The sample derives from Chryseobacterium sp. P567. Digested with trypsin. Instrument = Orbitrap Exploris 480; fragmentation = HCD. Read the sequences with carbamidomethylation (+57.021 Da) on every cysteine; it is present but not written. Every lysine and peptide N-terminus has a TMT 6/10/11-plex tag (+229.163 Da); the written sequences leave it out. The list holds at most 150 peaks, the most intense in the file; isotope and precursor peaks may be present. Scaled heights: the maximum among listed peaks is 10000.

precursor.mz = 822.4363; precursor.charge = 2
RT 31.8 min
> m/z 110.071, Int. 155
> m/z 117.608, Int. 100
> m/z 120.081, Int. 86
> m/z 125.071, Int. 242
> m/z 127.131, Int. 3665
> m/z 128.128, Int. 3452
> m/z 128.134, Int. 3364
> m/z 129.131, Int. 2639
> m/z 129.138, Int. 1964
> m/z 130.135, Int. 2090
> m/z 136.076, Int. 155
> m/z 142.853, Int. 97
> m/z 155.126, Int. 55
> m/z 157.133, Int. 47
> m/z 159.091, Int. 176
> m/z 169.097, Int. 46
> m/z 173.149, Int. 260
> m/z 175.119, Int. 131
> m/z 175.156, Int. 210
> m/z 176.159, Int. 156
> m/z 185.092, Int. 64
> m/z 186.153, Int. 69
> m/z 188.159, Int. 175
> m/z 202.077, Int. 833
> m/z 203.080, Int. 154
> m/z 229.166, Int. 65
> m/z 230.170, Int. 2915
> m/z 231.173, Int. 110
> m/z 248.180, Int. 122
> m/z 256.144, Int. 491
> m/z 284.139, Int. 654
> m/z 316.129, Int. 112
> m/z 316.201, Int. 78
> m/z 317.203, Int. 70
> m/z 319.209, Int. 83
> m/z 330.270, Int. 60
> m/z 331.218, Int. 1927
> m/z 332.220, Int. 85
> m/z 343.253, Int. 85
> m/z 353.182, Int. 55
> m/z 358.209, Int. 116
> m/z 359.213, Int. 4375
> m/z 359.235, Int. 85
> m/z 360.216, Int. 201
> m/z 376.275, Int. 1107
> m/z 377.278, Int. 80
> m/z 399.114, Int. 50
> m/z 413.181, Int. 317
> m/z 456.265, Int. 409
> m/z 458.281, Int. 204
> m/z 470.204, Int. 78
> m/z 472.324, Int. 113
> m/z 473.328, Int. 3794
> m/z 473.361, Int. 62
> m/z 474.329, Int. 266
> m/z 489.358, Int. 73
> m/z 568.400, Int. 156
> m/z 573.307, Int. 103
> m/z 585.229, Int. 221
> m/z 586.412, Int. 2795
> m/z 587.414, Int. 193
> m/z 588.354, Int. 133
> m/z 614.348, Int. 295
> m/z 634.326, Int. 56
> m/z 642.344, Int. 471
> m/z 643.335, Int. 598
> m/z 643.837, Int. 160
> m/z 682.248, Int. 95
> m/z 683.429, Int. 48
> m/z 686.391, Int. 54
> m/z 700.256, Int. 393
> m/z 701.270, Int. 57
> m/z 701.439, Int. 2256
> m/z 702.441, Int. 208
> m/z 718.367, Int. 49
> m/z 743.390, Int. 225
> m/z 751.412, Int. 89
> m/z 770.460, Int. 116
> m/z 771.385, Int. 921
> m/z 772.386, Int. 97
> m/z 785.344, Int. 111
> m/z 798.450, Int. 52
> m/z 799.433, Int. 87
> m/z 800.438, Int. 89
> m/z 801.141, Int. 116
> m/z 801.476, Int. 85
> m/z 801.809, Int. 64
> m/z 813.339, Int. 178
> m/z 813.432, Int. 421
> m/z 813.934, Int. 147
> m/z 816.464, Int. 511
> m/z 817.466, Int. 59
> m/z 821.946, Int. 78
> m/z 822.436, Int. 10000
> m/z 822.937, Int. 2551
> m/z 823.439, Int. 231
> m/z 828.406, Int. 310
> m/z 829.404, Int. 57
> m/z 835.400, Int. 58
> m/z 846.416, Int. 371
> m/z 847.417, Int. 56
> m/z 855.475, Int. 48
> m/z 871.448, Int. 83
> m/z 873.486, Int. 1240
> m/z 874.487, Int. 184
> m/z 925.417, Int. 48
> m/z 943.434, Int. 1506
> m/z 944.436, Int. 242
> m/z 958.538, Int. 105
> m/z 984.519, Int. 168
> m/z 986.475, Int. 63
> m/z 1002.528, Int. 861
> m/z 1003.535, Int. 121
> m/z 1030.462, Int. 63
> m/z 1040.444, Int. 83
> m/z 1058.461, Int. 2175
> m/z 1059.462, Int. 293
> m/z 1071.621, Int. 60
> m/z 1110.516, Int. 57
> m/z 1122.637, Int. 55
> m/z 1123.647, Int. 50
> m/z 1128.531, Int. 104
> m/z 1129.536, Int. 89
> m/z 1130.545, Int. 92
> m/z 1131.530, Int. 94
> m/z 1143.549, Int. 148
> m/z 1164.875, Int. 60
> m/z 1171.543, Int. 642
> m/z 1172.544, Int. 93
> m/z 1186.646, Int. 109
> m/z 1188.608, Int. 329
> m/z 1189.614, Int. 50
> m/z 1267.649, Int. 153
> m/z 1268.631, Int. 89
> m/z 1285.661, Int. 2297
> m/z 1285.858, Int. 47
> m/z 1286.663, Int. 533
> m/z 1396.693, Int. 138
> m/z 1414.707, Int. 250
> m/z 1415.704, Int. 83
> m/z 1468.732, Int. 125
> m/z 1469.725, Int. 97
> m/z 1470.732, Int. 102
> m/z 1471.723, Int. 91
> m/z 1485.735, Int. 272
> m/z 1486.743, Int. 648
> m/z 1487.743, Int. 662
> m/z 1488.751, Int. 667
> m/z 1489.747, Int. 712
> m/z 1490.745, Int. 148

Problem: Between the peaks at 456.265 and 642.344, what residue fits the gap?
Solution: For a gap of 186.079, the match is tryptophan (W), with residue mass 186.079.

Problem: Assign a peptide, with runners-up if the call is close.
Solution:
  EPWEGN(deam)DLPK (0.99)

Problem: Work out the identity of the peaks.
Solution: 376.275 [y1], 473.328 [y2], 586.412 [y3], 701.439 [y4], 816.464 [y5], 873.486 [y6], 1002.528 [y7], 1188.608 [y8], 1285.661 [y9], 643.335 [y9^2], 359.213 [b1], 456.265 [b2], 642.344 [b3], 771.385 [b4], 828.406 [b5], 943.434 [b6], 1058.461 [b7], 1171.543 [b8], 568.400 [y3-H2O], 683.429 [y4-H2O], 798.450 [y5-H2O], 799.433 [y5-NH3], 855.475 [y6-H2O], 984.519 [y7-H2O], 1267.649 [y9-H2O], 1268.631 [y9-NH3], 634.326 [y9-H2O^2], 925.417 [b6-H2O], 1040.444 [b7-H2O], 331.218 [a1], 614.348 [a3], 743.390 [a4], 1030.462 [a7], 1143.549 [a8], 813.432 [parent-H2O^2], 822.436 [parent^2], 256.144 [int. PW-CO], 284.139 [int. PW], 316.129 [int. WE], 413.181 [int. PWE], 470.204 [int. PWEG], 585.229 [int. PWEGN(deam)], 700.256 [int. PWEGN(deam)D], 159.091 [imm W], 230.170 [intact tag], 127.131 [reporter], 128.128 [reporter], 128.134 [reporter], 129.131 [reporter], 129.138 [reporter], 130.135 [reporter], 231.173 [intact tag isotope], 332.220 [a1 isotope], 360.216 [b1 isotope], 377.278 [y1 isotope], 474.329 [y2 isotope], 587.414 [y3 isotope], 643.837 [y9^2 isotope], 702.441 [y4 isotope], 772.386 [b4 isotope], 800.438 [y5-NH3 isotope], 813.934 [parent-H2O^2 isotope], 817.466 [y5 isotope], 822.937 [parent^2 isotope], 823.439 [parent^2 2nd isotope], 829.404 [b5 isotope], 874.487 [y6 isotope], 944.436 [b6 isotope], 1003.535 [y7 isotope], 1059.462 [b7 isotope], 1172.544 [b8 isotope], 1189.614 [y8 isotope], 1286.663 [y9 isotope]

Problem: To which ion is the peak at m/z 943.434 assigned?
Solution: The ion b6 accounts for m/z 943.434: the first 6 residues (EPWEGN), charge 1+.